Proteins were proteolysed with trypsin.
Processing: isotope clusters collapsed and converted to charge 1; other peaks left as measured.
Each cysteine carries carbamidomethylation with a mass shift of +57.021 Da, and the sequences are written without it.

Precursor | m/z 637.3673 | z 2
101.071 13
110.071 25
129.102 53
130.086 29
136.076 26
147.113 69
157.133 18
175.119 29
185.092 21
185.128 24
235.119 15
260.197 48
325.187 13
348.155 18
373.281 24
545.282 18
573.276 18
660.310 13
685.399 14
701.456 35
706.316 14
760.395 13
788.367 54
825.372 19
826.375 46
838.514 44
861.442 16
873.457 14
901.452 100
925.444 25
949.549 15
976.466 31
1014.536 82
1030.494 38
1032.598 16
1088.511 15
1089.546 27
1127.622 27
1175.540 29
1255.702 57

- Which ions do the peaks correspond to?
  y1 +K (147.11); y2 +L (260.20); y3 +L (373.28); y6 +SQI (701.46); y7 +H (838.51); b5 (573.28); b6 +S (660.31); b7 +Q (788.37); b8 +I (901.45); b9 +L (1014.54); b10 +L (1127.62); y1-H2O (129.10); y1-NH3 (130.09); y8-NH3 (949.55); a5 (545.28); a8 (873.46); int(PVQ) (325.19); Q immonium (101.07); H immonium (110.07)

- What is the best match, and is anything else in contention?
  [Gln->pyro-Glu]-QPVQHSQILLK - confident, 99%

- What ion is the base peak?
  What appears at m/z 901.452 is b8, namely the first 8 residues (QPVQHSQI), charge 1+.

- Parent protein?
  Nuclear pore complex protein Nup85 (LOC104223085, A0A1U7WET1, Nicotiana sylvestris), residues 505 to 515 (not unique: other genes encoding it, 4).

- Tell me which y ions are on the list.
  y1, y2, y3, y6 and y7.

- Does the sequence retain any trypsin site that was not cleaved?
  Zero.